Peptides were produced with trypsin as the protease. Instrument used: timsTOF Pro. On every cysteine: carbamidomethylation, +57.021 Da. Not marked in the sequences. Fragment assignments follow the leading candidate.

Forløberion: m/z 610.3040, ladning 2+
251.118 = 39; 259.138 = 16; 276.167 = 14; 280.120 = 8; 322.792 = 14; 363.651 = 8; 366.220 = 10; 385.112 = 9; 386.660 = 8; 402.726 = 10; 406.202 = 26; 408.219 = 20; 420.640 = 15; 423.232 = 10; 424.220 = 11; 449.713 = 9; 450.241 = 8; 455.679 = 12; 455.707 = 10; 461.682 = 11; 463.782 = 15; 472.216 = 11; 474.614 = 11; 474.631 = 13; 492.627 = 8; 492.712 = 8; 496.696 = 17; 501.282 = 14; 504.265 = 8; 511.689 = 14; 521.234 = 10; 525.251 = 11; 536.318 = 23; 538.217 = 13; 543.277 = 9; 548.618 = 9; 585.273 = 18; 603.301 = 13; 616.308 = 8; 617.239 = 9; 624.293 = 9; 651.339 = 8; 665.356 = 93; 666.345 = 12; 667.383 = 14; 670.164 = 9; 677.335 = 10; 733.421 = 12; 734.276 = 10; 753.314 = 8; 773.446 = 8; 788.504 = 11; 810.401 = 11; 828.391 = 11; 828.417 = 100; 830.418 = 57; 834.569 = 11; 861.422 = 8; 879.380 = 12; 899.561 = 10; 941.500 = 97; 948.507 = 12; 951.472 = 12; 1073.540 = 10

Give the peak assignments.
276.167 (y2) | 423.232 (y3) | 536.318 (y4) | 665.356 (y5) | 828.417 (y6) | 941.500 (y7) | 259.138 (y2-NH3) | 406.202 (y3-NH3) | 810.401 (y6-H2O) | 251.118 (a2)

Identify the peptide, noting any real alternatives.
FMIYELFTR
Certainty: 99%

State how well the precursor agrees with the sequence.
-14.1 ppm, based on a calculated m/z of 610.3126.